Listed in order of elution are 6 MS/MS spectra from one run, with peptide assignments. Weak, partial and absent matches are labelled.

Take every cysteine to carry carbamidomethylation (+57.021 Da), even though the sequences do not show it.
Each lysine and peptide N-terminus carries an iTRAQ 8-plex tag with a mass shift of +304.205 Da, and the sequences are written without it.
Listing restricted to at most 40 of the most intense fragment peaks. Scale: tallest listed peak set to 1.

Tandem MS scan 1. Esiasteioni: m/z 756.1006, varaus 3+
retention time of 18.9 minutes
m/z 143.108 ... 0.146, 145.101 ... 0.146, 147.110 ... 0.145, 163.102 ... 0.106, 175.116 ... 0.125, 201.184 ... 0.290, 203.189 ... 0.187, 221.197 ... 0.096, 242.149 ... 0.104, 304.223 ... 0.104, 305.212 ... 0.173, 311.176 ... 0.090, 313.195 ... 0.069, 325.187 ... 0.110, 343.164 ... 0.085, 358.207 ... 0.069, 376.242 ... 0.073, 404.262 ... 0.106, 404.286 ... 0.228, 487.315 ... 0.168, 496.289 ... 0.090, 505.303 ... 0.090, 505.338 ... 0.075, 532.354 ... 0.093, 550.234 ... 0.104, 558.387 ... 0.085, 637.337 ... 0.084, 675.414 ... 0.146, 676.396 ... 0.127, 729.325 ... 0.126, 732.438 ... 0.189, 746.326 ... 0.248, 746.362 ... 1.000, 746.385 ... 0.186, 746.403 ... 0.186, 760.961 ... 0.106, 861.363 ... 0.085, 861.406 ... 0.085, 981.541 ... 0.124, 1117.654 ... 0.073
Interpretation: VTVAGLAGKDPVQCSR (high, 90%)
Fragment matches:
| m/z | ion |
|---|---|
| 175.116 | y1 |
| 550.234 | y4 |
| 746.362 | y6 |
| 404.286 | b1 |
| 505.338 | b2 |
| 760.961 | b10++ |
| 729.325 | y6-NH3 |
| 487.315 | b2-H2O |
| 242.149 | internal AGL |
| 325.187 | internal PVQ |
| 305.212 | intact tag |

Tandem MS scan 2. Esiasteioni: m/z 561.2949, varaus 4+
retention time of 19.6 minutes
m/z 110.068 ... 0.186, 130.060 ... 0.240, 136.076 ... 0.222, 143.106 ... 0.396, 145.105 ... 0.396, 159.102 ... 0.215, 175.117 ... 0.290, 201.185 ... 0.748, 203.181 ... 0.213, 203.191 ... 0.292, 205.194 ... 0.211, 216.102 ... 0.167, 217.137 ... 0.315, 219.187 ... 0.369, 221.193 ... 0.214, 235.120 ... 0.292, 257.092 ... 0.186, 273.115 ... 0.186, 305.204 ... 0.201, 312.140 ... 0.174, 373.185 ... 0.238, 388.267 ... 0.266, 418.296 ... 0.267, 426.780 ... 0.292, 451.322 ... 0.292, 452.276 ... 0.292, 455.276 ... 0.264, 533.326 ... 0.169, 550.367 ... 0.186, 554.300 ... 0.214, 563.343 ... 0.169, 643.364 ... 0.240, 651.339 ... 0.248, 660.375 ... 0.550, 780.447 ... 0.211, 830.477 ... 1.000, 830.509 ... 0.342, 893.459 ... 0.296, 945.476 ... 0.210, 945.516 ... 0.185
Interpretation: FTLNPNTTGVQNPHIER (high, 90%)
Fragment matches:
| m/z | ion |
|---|---|
| 175.117 | y1 |
| 554.300 | y4 |
| 893.459 | y7 |
| 452.276 | b1 |
| 780.447 | b4 |
| 110.068 | imm(H) |

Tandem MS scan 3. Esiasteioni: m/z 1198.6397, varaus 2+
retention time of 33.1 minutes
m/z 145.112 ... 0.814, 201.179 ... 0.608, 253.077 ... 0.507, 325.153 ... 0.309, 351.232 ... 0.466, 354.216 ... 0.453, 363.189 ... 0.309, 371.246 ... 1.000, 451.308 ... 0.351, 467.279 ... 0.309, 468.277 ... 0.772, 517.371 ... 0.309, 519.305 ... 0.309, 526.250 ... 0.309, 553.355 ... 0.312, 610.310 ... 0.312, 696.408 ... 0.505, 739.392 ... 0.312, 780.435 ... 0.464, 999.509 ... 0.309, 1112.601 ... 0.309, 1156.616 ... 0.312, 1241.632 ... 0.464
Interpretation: YIDSTDLEPSTLQEEPVR (low, 60%)
Fragment matches:
| m/z | ion |
|---|---|
| 371.246 | y3 |
| 468.277 | b1 |
| 999.509 | b6 |
| 1241.632 | b8 |
| 354.216 | y3-NH3 |
| 553.355 | a2 |

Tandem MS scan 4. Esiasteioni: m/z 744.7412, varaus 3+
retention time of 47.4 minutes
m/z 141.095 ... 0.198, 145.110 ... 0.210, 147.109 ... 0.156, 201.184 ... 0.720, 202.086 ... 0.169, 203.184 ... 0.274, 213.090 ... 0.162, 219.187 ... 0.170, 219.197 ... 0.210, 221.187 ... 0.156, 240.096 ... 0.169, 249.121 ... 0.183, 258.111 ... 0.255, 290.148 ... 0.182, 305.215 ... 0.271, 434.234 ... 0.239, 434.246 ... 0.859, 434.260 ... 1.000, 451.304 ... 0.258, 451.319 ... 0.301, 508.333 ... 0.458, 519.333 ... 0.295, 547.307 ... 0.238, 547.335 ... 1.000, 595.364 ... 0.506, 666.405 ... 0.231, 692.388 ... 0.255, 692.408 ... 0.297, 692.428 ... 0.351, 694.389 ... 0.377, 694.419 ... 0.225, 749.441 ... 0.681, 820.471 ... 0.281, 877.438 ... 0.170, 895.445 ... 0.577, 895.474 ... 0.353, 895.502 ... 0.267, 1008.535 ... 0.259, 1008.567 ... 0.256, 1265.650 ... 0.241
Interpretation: ELFSNLQEFAGPSGK (very high, 99%)
Fragment matches:
| m/z | ion |
|---|---|
| 451.319 | y1 |
| 508.333 | y2 |
| 595.364 | y3 |
| 692.428 | y4 |
| 749.441 | y5 |
| 820.471 | y6 |
| 434.260 | b1 |
| 547.335 | b2 |
| 694.419 | b3 |
| 895.474 | b5 |
| 1008.567 | b6 |
| 1265.650 | b8 |
| 519.333 | a2 |
| 666.405 | a3 |

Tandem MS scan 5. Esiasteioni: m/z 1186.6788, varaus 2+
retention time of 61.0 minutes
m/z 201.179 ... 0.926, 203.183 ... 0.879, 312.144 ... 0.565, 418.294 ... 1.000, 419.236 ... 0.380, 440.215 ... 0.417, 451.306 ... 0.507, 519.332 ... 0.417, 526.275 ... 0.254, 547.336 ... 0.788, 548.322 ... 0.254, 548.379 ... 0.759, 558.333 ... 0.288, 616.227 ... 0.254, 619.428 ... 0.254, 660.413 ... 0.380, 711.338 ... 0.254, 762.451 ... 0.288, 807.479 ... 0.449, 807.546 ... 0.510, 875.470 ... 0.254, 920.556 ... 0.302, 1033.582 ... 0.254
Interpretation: LELFLPEEYPM(+15.99)AAPK (high, 90%)
Fragment matches:
| m/z | ion |
|---|---|
| 548.379 | y2 |
| 418.294 | b1 |
| 547.336 | b2 |
| 660.413 | b3 |
| 807.479 | b4 |
| 920.556 | b5 |
| 519.332 | a2 |

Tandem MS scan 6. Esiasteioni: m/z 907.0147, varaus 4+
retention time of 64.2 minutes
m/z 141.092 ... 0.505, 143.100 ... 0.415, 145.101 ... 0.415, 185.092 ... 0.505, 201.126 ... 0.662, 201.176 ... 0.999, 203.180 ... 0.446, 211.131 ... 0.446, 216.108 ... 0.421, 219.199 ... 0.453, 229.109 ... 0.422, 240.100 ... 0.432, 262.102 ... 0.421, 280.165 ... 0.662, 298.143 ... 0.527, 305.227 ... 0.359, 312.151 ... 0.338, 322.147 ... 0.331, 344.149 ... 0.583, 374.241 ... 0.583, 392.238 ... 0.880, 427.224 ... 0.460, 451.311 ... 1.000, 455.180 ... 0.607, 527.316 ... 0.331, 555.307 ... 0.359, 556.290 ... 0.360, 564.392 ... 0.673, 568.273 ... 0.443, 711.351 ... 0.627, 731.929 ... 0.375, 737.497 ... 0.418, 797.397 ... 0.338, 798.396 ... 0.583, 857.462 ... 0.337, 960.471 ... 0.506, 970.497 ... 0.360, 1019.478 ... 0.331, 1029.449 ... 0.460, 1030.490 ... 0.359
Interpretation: KPLDDTLALAPLFGPPLESAFDEQK (low, 60%)
Fragment matches:
| m/z | ion |
|---|---|
| 451.311 | y1 |
| 970.497 | y5 |
| 731.929 | b8++ |
| 556.290 | y7-NH3++ |

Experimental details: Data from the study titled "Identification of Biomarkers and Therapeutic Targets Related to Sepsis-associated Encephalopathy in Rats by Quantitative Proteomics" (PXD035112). The sample derives from Rattus norvegicus. Experimental condition: strain: Sprague-Dawley; material: whole brain tissue; time: 24 h after surgery; mixed groups: cecal ligation and puncture sepsis and sham surgery. Peptides were produced with trypsin as the protease. Acquisition instrument: TripleTOF 5600.